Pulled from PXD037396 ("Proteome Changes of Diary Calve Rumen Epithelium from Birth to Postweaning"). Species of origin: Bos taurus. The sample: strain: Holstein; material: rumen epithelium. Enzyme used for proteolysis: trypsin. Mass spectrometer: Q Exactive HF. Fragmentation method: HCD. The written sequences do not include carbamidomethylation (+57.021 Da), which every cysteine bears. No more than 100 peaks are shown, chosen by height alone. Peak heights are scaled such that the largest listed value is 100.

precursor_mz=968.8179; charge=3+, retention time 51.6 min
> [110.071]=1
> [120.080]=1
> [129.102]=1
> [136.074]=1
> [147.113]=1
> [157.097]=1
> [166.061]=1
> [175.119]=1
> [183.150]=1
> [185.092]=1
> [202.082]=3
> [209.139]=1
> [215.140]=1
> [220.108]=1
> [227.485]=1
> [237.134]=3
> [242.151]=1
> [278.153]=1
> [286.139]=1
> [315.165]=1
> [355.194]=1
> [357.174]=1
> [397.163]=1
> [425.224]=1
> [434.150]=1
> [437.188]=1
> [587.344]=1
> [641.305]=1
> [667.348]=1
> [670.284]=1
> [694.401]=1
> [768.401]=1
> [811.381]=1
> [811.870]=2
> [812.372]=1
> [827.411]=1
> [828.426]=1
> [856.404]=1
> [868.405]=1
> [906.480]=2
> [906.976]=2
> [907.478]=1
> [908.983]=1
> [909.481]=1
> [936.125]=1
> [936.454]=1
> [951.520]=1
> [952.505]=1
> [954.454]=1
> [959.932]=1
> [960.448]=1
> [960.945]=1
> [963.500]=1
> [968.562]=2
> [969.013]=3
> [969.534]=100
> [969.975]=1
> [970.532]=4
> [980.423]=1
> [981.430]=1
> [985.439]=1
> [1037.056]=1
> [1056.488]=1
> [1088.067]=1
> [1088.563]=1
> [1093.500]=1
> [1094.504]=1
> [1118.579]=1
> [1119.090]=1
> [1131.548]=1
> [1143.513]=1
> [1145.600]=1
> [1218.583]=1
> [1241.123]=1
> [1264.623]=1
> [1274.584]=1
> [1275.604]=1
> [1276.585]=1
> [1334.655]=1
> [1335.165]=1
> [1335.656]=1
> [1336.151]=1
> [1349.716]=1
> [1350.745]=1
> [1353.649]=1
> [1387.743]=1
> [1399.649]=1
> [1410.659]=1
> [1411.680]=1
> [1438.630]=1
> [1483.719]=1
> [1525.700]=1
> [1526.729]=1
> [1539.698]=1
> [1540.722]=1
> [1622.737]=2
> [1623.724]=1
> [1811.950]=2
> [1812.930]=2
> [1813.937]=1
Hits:
- VHCCLYFIPATGHSLRPLDIEFMK (0.90)
Elemental formula: C132H202N34O34S3
Calculated mass: 2903.4285 Da
Precursor error: +1.2 ppm
Explained intensity: 13%
Backbone bonds with an ion: 9 of 23
Neutral mass: 2903.432 Da
Annotated peaks:
- 110.071: H immonium
- 120.080: F immonium
- 129.102: y1-H2O
- 136.074: Y immonium
- 147.113: y1
- 209.139: a2
- 237.134: b2
- 278.153: y2
- 397.163: b3
- 425.224: y3
- 434.150: internal CCL
- 437.188: internal CLY
- 667.348: y5
- 670.284: b5
- 906.480: y16(2+)
- 906.976: y16(2+) M+1
- 907.478: y16(2+) M+2
- 980.423: b7
- 981.430: b7 M+1
- 1093.500: b8
- 1094.504: b8 M+1
- 1334.655: y22(2+)
- 1335.165: y22(2+) M+1
- 1335.656: y22(2+) M+2
- 1336.151: y22(2+) M+3
- 1811.950: y16